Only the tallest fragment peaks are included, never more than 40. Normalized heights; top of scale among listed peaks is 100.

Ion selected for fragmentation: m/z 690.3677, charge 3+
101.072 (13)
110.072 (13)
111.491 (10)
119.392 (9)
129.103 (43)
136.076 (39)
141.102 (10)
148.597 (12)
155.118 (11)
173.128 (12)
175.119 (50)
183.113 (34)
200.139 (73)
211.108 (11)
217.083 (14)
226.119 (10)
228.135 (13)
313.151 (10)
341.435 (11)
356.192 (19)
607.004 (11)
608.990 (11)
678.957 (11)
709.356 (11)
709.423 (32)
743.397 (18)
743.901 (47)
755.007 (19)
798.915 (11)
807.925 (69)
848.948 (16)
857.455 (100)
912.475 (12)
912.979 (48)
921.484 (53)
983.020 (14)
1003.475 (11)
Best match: NLQVEYEQLKDQHLRR, highly likely
Modifications: none | Formula: C89H145N29O28 | Calculated mass: 2068.0814 Da | From protein: Utrophin (UTRN, P46939) | Position in protein: 3276-3291 | Taxon: Homo sapiens | Measured neutral mass: 2068.081 Da | Residues the ladder does not order: N1-L2, Y6-D11, Q12-R15
Annotated peaks:
857.455,y13^2
200.139,a2
807.925,y12^2
921.484,y14^2
175.119,y1
912.979,y14-17^2
136.076,immonium Y
709.423,y5
356.192,b3
743.397,y11^2
848.948,y13-17^2
110.072,immonium H
101.072,immonium Q
228.135,b2
912.475,y14-18^2
798.915,y12-18^2
211.108,b2-17

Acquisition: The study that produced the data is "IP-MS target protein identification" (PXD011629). For digestion, trypsin was used. The peptide ions were fragmented by HCD.